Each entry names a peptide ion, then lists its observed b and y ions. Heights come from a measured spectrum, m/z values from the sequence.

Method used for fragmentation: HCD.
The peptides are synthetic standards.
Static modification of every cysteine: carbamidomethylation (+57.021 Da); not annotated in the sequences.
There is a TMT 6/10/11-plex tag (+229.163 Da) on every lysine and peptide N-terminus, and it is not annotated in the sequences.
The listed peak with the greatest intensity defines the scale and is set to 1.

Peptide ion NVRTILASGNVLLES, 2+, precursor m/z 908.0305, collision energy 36
235.092: 0.02 = y2 | 344.213: 0.02 = b1 | 499.321: 0.02 = b7^2 | 542.837: 0.02 = b8^2 | 571.348: 0.07 = b9^2 | 628.370: 1.00 = b10^2 | 677.904: 0.65 = b11^2 | 734.446: 0.35 = b12^2 |
790.988: 0.07 = b13^2 | 855.509: 0.05 = b14^2 | 926.598: 0.01 = b6 | 997.636: 0.01 = b7 | 1084.668: 0.01 = b8 | 1141.689: 0.02 = b9 | 1255.732: 0.09 = b10 | 1354.800: 0.03 = b11 |
1467.885: 0.02 = b12

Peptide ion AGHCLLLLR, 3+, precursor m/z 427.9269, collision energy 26
175.119: 0.14 = y1 | 248.147: 0.32 = b3^2 | 288.203: 0.11 = y2 | 301.207: 0.01 = b1 | 328.163: 1.00 = b4^2 | 358.229: 0.23 = b2 | 384.705: 0.47 = b5^2 | 394.247: 0.14 = y6^2 |
401.287: 0.42 = y3 | 441.247: 0.21 = b6^2 | 462.776: 0.02 = y7^2 | 495.288: 0.58 = b3 | 497.789: 0.06 = b7^2 | 514.371: 0.94 = y4 | 627.455: 0.57 = y5 | 655.318: 0.06 = b4 |
768.402: 0.01 = b5 | 787.486: 0.36 = y6

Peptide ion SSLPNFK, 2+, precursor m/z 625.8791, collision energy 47
317.202: 0.41 = b1 | 376.276: 0.18 = y1 | 404.234: 1.00 = b2 | 517.318: 0.29 = b3 | 523.344: 0.19 = y2 | 614.371: 0.01 = b4 | 637.387: 0.10 = y3 | 728.414: 0.06 = b5 |
734.440: 0.29 = y4

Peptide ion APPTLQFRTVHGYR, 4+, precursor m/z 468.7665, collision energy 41
175.119: 0.46 = y1 | 266.635: 0.05 = y4^2 | 301.207: 1.00 = b1 | 338.182: 0.03 = y2 | 395.204: 0.16 = y3 | 398.260: 0.13 = b2 | 444.744: 0.02 = y7^2 | 518.278: 0.07 = y8^2 |
532.263: 0.08 = y4 | 566.649: 0.01 = b13^3 | 570.840: 0.03 = b8^2 | 582.307: 0.14 = y9^2 | 596.361: 0.09 = b4 | 631.331: 0.05 = y5 | 638.849: 0.09 = y10^2 | 689.373: 0.05 = y11^2 |
732.379: 0.05 = y6 | 737.899: 0.02 = y12^2

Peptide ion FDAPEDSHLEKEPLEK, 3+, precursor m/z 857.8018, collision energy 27
376.276: 0.24 = y1 | 377.239: 0.09 = b1 | 492.266: 0.62 = b2 | 505.318: 0.09 = y2 | 563.303: 0.23 = b3 | 564.762: 0.07 = b8^2 | 601.381: 0.26 = y6^2 | 618.402: 0.02 = y3 |
621.304: 0.04 = b9^2 | 665.903: 0.16 = y7^2 | 685.825: 0.06 = b10^2 | 715.455: 0.57 = y4 | 722.445: 0.19 = y8^2 | 789.398: 0.08 = b5 | 790.974: 0.08 = y9^2 | 834.490: 1.00 = y10^2 |
844.498: 0.14 = y5 | 864.454: 0.23 = b11^2 | 892.004: 0.13 = y11^2 | 904.425: 0.48 = b6 | 928.975: 0.77 = b12^2 | 956.525: 0.03 = y12^2 | 1005.051: 0.34 = y13^2 | 1034.044: 0.06 = b14^2 |
1040.570: 0.69 = y14^2 | 1098.083: 0.17 = y15^2 | 1098.565: 0.34 = b15^2 | 1201.756: 0.04 = y6 | 1241.600: 0.03 = b9 | 1330.798: 0.06 = y7 | 1370.643: 0.08 = b10

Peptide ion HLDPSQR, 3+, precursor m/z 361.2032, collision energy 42
175.119: 0.35 = y1 | 184.118: 0.20 = b1^2 | 244.135: 0.04 = y4^2 | 298.174: 0.06 = b3^2 | 303.178: 0.10 = y2 | 367.229: 1.00 = b1 | 390.210: 0.31 = y3 | 480.313: 0.03 = b2 |
487.262: 0.43 = y4 | 595.340: 0.05 = b3

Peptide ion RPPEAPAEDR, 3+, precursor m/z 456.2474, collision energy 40
175.119: 1.00 = y1 | 193.639: 0.04 = b1^2 | 290.146: 0.35 = y2 | 294.143: 0.15 = y5^2 | 355.213: 0.25 = b4^2 | 386.271: 0.08 = b1 | 390.732: 0.16 = b5^2 | 419.188: 0.08 = y3 |
439.258: 0.20 = b6^2 | 474.777: 0.11 = b7^2 | 490.226: 0.22 = y4 | 491.235: 0.12 = y9^2 | 539.298: 0.09 = b8^2 | 587.278: 0.44 = y5 | 596.812: 0.14 = b9^2 | 658.315: 0.20 = y6 |
709.419: 0.08 = b4 | 787.358: 0.05 = y7 | 884.411: 0.11 = y8 | 981.464: 0.12 = y9

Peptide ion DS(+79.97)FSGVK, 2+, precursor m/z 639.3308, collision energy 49
345.197: 1.00 = b1 | 376.276: 0.77 = y1 | 475.344: 0.11 = y2 | 512.195: 0.01 = b2 | 532.366: 0.18 = y3 | 619.398: 0.16 = y4 | 766.466: 0.04 = y5

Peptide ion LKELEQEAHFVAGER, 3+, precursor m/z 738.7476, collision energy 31
175.119: 0.50 = y1 | 408.212: 0.25 = y7^2 | 415.281: 0.50 = b3^2 | 471.823: 0.25 = b4^2 | 531.289: 0.50 = y5 | 536.344: 0.75 = b5^2 | 600.374: 0.50 = b6^2 | 664.895: 1.00 = b7^2 |
678.357: 0.75 = y6 | 700.414: 1.00 = b8^2 | 768.943: 0.75 = b9^2 | 815.416: 0.50 = y7 | 842.477: 0.50 = b10^2 | 886.453: 0.50 = y8 | 892.011: 0.25 = b11^2 | 1015.496: 0.25 = y9 |
1020.562: 0.50 = b14^2 | 1143.554: 0.25 = y10

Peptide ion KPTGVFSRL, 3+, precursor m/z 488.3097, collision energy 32
132.102: 0.05 = y1 | 294.218: 1.00 = b1^2 | 342.744: 0.02 = b2^2 | 375.235: 0.01 = y3 | 393.268: 0.06 = b3^2 | 421.779: 0.08 = b4^2 | 438.751: 0.08 = y8^2 | 471.313: 0.24 = b5^2 |
522.303: 0.03 = y4 | 544.847: 0.11 = b6^2 | 587.428: 0.05 = b1 | 588.363: 0.07 = b7^2 | 678.393: 0.03 = y6 | 779.441: 0.02 = y7 | 876.494: 0.19 = y8